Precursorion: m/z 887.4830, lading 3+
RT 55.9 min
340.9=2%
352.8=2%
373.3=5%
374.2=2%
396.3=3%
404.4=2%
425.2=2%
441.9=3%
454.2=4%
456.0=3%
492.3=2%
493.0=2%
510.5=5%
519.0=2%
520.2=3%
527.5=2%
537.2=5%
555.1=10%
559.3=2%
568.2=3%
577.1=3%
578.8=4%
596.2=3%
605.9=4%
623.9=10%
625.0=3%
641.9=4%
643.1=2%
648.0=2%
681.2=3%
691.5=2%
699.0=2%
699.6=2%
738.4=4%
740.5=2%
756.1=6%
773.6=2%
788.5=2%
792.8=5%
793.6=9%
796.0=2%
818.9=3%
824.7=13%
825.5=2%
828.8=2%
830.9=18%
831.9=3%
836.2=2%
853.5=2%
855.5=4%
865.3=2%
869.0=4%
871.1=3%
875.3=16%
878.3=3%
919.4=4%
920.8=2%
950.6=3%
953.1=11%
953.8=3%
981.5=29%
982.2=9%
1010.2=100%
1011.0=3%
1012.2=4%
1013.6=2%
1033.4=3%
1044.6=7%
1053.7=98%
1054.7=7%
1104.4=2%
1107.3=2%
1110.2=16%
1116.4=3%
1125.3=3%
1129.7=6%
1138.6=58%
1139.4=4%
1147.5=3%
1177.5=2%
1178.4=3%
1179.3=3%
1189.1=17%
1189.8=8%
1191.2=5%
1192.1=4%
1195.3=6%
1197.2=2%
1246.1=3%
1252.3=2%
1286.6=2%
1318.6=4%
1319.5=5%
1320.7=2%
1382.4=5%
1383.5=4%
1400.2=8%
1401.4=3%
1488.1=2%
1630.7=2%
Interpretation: VALTGLSGGPDLSSVFSLLGREETVR (confidence 0.90)
Modified residues: none
Theoretical neutral mass: 2659.4181 Da
Precursor error: +3.4 ppm
Protein: Glutamate--tRNA ligase (gltX, B2UN91)
Protein positions: 400-425
Observed mass: 2659.427 Da
Assignments:
| m/z | ion |
|---|---|
| 953.1 | y17²⁺ |
| 981.5 | y18²⁺ |
| 1010.2 | y19²⁺ |
| 1053.7 | y20²⁺ |
| 1110.2 | y21²⁺ |
| 1138.6 | y22²⁺ |
| 1189.1 | y23²⁺ |
| 793.6 | y23³⁺ |
| 830.9 | y24³⁺ |
| 555.1 | b6 |
| 853.5 | b10 |

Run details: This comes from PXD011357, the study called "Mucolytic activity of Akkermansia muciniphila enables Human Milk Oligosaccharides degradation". The sample analysed here came from Akkermansia muciniphila ATCC BAA-835. Experimental condition: strain: Muc T (ATCC BAA-835); material: cells; genotype: wild type; medium: basal medium with 0.5% purified mucin; time: 15 h. The digestion used trypsin. Mass spectrometer: LTQ Orbitrap. Fragmentation method: CID. Low-resolution MS/MS; allow 0.5 m/z on fragment masses.